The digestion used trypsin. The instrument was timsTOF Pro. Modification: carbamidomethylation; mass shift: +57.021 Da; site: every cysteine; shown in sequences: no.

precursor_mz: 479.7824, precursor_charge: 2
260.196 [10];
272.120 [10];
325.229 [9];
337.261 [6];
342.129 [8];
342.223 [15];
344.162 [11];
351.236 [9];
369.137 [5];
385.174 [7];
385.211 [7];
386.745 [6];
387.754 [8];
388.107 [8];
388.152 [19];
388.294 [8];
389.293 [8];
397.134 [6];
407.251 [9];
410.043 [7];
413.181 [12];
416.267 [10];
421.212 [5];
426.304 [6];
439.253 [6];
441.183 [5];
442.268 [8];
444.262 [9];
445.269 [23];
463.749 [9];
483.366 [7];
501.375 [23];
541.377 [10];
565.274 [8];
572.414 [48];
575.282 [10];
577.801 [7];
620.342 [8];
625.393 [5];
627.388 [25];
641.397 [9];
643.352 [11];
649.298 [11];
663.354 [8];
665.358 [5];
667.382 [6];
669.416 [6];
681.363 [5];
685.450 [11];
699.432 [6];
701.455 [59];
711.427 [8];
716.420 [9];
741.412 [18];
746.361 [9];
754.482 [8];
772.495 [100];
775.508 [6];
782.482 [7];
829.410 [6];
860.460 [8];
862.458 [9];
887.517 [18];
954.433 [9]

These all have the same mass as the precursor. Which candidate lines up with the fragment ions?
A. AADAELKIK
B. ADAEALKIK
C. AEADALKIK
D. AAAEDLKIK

The answer is B. Series b and y, matched ions: 7 for A, 10 for B, 7 for C and 5 for D.

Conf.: confident, 99%
Fragment ions:
| m/z | ion |
|---|---|
| 260.196 | y2 |
| 388.294 | y3 |
| 501.375 | y4 |
| 572.414 | y5 |
| 701.455 | y6 |
| 351.236 | y6(2+) |
| 772.495 | y7 |
| 386.745 | y7(2+) |
| 887.517 | y8 |
| 444.262 | y8(2+) |
| 483.366 | y4-H2O |
| 342.223 | y6-H2O(2+) |
| 754.482 | y7-H2O |
| 369.137 | b4-H2O |
| 681.363 | b7-H2O |
| 385.211 | internal-AEAL |
| 426.304 | internal-ALKI |
| 442.268 | internal-EALK |